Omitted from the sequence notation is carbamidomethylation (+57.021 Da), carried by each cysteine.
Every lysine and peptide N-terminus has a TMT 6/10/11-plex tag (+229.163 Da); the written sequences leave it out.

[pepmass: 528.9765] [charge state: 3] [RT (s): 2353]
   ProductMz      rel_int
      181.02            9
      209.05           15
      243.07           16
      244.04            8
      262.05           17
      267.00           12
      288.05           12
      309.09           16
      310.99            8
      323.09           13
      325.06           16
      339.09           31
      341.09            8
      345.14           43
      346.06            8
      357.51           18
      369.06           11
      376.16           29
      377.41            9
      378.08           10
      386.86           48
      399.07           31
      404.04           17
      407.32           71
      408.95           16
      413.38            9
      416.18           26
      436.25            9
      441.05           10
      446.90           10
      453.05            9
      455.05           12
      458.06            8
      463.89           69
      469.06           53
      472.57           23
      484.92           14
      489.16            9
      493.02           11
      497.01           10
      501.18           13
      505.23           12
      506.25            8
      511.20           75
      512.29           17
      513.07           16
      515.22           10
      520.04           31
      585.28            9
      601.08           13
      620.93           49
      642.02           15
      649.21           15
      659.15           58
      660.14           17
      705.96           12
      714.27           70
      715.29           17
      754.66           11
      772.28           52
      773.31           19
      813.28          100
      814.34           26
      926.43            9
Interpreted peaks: 288.05: y2+; 345.14: y3+; 416.18: y4+; 659.15: y6+; 772.28: y7+; 386.86: y7++; 436.25: y8++; 714.27: b4+; 813.28: b5+; 407.32: b5++; 926.43: b6+; 463.89: b6++; 585.28: b8++; 620.93: b9++; 649.21: b10++; 705.96: b11++; 399.07: y4-NH3+; 660.14: y6+ isotope; 715.29: b4+ isotope; 773.31: y7+ isotope; 814.34: b5+ isotope
ID: LEELVLENAGLR
Chance of being right: 99%
Other possibilities: none close
Modified residues: only the fixed ones
Monoisotopic mass: 1583.9086 Da
Precursor error: -0.6 ppm
Matched intensity: 53%
Protein match: F-actin-uncapping protein LRRC16A (CARMIL1, Q5VZK9)
Species: Homo sapiens
Order not shown by the fragments: L1-L4, E7-N8

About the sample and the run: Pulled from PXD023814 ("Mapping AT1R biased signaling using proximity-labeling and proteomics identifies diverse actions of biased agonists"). The sample was sourced from Homo sapiens. Conditions of this sample: material: cells (streptavidin-enriched proximity-labeled proteins); genotype: doxycycline-inducible AT1R-APEX overexpression; extract: biotin-streptavidin enrichment; method: TMT multiplexed labeling, Orbitrap. Proteolysis was carried out with trypsin. MS/MS fragmentation: CID. Fragment masses are of low resolution, good to about 0.5 m/z.